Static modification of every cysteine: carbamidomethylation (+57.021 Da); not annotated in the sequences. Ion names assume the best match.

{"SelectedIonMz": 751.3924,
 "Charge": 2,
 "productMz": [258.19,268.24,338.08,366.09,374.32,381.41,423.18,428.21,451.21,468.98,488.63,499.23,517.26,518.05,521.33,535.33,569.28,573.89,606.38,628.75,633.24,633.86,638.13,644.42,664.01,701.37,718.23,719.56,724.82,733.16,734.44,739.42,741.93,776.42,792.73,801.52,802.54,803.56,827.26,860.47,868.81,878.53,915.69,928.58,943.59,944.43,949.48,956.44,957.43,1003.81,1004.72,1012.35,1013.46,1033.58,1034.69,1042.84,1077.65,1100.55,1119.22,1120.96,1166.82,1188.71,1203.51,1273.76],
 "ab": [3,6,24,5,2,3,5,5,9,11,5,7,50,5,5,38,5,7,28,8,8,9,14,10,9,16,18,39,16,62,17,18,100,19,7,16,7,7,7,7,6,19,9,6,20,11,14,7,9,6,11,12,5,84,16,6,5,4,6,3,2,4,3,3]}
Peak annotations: {"268.24": "y2", "535.33": "y5", "606.38": "y6", "719.56": "y7", "776.42": "y8", "468.98": "y9²⁺", "1033.58": "y10", "517.26": "y10²⁺", "573.89": "y11²⁺", "701.37": "y7-H2O", "338.08": "b3-H2O", "451.21": "b4-H2O", "949.48": "b9-H2O", "741.93": "precursor-H2O²⁺", "1034.69": "y10 isotope"}
Candidate: EPELPCGLAPAVSR[Label:13C(6)] 0.99
Modified residues: a heavy SILAC label on R14
Molecular formula: C58[13C]6H106N18O21S
Precursor error: +0.0 ppm
Explained intensity: 51%
Bond coverage: 8 of 13
Protein: Gem-associated protein 5 (GEMIN5, Q8TEQ6)
Position in protein: 788-801
Protein's organism: Homo sapiens
Observed mass: 1500.770 Da

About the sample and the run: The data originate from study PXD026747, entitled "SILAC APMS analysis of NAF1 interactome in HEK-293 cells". The sample comes from Homo sapiens. Affinity purification of GFP-tagged H/ACA RNP proteins (NAF1, NHP2, GAR1) from inducible HEK293 cells with SILAC labelling against control cells without the tagged protein. The aim is to map the interactome and the assembly intermediates of box H/ACA RNPs. Sample conditions: strain: Flp-In T-REx 293; material: cells; time: 3 h induction. The peptides come from proteins digested with trypsin. MS instrument: LTQ Orbitrap Elite. Fragment m/z values are accurate only to about 0.5.